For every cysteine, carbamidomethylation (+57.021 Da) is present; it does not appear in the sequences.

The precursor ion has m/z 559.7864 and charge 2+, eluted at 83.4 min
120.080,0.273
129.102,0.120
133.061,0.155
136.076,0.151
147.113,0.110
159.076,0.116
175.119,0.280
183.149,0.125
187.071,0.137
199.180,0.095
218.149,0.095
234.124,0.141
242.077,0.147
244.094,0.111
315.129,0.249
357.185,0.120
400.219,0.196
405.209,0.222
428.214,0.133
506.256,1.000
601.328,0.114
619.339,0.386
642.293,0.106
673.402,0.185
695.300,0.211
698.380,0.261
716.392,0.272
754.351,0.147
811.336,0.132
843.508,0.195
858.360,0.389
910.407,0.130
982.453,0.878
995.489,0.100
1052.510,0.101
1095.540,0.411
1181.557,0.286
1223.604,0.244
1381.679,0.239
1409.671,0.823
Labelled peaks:
| m/z | ion |
|---|---|
| 147.113 | y1 +K |
| 218.149 | y2 +A |
| 673.402 | y6 |
| 843.508 | y8 +GI |
| 129.102 | y1-H2O |
Plausible peptides:
#1 DCGIGWIVAK [probable, 90%]
PTMs: only the fixed ones | Monoisotopic mass: 1117.5590 Da | Error: -0.7 ppm | Explained intensity: 7% | Bond coverage: 4 of 9 | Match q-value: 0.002 | Stretches of unproven order: D1-C2, G3-I4, G5-V8
Another precursor seems to contribute: ADAGLPDKHFEIDLPLTTER (4+, m/z 560.29): y1 175.119, b2 187.071, b4 315.129, y3 405.209, b5 428.214, y4 506.256, y5 619.339, y6 716.392, b10 1052.510, b11 1181.557, b13 1409.671

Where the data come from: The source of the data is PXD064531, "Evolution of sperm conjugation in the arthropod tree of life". Sample conditions: organism: Cuerna striata; material: spermatostyles (pooled from several males); extract: SDS-PAGE gel slice, in-gel tryptic digest; fraction: gel slice 2. Proteolysis: trypsin. Mass spectrometer: Orbitrap Fusion Lumos.